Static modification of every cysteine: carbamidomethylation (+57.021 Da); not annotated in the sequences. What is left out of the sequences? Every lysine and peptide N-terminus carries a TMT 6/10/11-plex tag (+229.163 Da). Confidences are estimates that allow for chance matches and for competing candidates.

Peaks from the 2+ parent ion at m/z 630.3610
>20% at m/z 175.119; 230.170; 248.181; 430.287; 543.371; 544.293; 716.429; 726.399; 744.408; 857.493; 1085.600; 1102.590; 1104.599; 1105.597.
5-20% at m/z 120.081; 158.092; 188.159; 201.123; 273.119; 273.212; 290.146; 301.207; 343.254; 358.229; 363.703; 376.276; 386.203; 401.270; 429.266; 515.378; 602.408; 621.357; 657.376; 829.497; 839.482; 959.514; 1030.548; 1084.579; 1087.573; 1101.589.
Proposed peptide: AGADLSLLDR (prob. 99%)
PTMs: only the fixed ones; Theoretical neutral mass: 1258.7084 Da; Share of listed intensity explained: 68%; Bonds covered: 9 of 9; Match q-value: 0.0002; Protein match: Nuclear factor NF-kappa-B p105 subunit (NFKB1, P19838); Residues: 604-613; Species: Homo sapiens; Precursor neutral mass: 1258.707 Da; Residues the ladder does not order: none
Peak assignments:
175.12: y1
544.29: b4
230.17: intact tag
716.43: y6
744.41: b6
726.40: b6-H2O
857.49: b7
1085.60: b9
657.38: b5
273.12: y2-NH3
273.21: a1
959.51: y9
301.21: b1
158.09: y1-NH3
386.20: y3-NH3
429.27: b3
621.36: precursor-H2O++
290.15: y2
358.23: b2
829.50: a7
201.12: internal LS
401.27: a3
839.48: b7-H2O

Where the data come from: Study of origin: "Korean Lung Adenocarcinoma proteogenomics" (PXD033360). Organism of origin: Homo sapiens. Conditions of this sample: material: lung tissue; clinical group: never-smoker lung adenocarcinoma without EGFR or ALK alteration; extract: tryptic peptides, high-pH reversed-phase fraction, global proteome; fraction: 9. For digestion, trypsin was used. Mass spectrometer: Q Exactive. Fragmentation method: HCD.